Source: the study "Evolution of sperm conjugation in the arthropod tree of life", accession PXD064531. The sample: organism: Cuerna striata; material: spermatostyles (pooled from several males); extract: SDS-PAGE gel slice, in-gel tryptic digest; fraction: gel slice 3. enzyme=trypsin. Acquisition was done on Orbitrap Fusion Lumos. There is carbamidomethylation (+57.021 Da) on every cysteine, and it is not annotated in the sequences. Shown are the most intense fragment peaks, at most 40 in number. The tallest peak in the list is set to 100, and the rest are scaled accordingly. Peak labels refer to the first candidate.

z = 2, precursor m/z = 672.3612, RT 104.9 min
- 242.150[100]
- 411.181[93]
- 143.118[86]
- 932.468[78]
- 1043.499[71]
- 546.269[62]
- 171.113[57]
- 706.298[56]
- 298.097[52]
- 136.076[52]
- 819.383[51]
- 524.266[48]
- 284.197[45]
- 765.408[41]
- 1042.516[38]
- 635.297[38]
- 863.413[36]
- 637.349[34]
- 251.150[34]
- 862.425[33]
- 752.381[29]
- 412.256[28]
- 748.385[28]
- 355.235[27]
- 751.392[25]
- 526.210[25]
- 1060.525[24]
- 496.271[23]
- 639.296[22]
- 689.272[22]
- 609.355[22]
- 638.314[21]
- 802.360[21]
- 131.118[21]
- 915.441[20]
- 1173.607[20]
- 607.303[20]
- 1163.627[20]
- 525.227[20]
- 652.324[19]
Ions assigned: 136.076 imm. Y | 143.118 a2 | 171.113 b2 | 242.150 internal IQ | 251.150 internal HL | 284.197 b3 | 298.097 internal CH | 355.235 internal IIQ | 411.181 internal LCH | 412.256 b4 | 524.266 internal LLCH | 525.227 internal CHLN | 546.269 y4 | 689.272 y5-NH3 | 706.298 y5 | 802.360 y6-NH3 | 819.383 y6 | 915.441 y7-NH3 | 932.468 y7 | 1043.499 y8-NH3 | 1060.525 y8 | 1173.607 y9
Call: GIIQLLCHLNY (confidence 0.99)
Mods: only the fixed ones
Theoretical neutral mass: 1342.7067 Da
Intensity explained: 68%
Backbone bonds with an ion: 6 of 10
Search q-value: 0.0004
From protein: Cytosol aminopeptidase (g.23098, A0A1B6G7K8)
Protein positions: 495-505
Cleavage: one end was not made by the enzyme